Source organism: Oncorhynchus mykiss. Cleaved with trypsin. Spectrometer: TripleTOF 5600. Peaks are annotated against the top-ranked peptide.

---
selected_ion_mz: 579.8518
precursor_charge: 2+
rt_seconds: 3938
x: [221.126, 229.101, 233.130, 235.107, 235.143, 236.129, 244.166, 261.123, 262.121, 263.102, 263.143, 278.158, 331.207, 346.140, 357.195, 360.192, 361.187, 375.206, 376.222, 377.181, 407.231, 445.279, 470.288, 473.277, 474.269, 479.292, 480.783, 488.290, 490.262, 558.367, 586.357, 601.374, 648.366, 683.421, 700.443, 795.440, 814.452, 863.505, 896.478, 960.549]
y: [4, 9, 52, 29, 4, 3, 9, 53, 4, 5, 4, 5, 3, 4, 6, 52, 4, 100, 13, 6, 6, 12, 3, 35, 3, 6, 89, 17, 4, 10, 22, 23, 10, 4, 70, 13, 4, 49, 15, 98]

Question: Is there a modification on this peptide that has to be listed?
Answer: No, none to report.

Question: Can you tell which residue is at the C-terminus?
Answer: Lysine [K].

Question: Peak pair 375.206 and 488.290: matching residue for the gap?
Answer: It works out to 113.084, which fits leucine or isoleucine (L/I) (residue mass 113.084).

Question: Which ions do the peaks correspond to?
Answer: [(375.206, "y3"), (488.290, "y4"), (601.374, "y5"), (700.443, "y6"), (863.505, "y7"), (480.783, "y8^2+"), (261.123, "y2-NH3"), (357.195, "y3-H2O"), (683.421, "y6-NH3"), (229.101, "internal PM"), (360.192, "internal VPY"), (376.222, "internal YVI"), (473.277, "internal PYVI"), (586.357, "internal PYVII")]

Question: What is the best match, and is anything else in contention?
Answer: VVPYVIIPMK
Posterior probability: 0.99

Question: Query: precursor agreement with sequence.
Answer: The m/z should be 579.8514 in theory, so the error is +0.7 ppm.

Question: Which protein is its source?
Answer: Complement C3 (c3, P98093), residues 875 to 884; the same sequence is also encoded elsewhere (other genes: 3).

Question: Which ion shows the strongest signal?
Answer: Peak at m/z 375.206, assigned y3: the last 3 residues (PMK), charge 1+.

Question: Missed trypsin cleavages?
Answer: Zero.